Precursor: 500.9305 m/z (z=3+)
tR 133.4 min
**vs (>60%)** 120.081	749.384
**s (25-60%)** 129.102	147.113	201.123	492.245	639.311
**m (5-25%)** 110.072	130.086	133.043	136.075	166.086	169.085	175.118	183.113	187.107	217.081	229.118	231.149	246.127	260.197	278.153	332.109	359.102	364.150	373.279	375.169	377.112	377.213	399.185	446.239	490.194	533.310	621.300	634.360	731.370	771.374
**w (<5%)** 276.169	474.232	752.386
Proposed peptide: KFTDFIDTC[Carbamidomethyl]LIK (99%)
Monoisotopic mass: 1499.7694 Da
Bonds covered: 10 of 11
Taxon: Mus musculus
Measured neutral mass: 1499.770 Da
Explained peaks:
- Imm-F, 120.08
- y1-H2O, 129.10
- y1-NH3, 130.09
- Imm-C(cam), 133.04
- y1, 147.11
- int. ID-CO, 201.12
- int. TD, 217.08
- int. ID, 229.12
- y2, 260.20
- b2, 276.17
- int. DTC[Carbamidomethyl]-H2O, 359.10
- int. FTD, 364.15
- y3, 373.28
- int. TC[Carbamidomethyl]L, 375.17
- int. DTC[Carbamidomethyl], 377.11
- b3, 377.21
- b4-H2O, 474.23
- int. IDTC[Carbamidomethyl], 490.19
- b4, 492.25
- y4, 533.31
- b10 2+, 621.30
- y5, 634.36
- b5, 639.31
- y6-H2O, 731.37
- y6, 749.38
- b6, 752.39

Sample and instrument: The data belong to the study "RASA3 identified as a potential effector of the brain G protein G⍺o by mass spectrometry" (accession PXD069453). The sample was obtained from Mus musculus. The sample was digested using trypsin. Instrument for these spectra: Q Exactive Plus.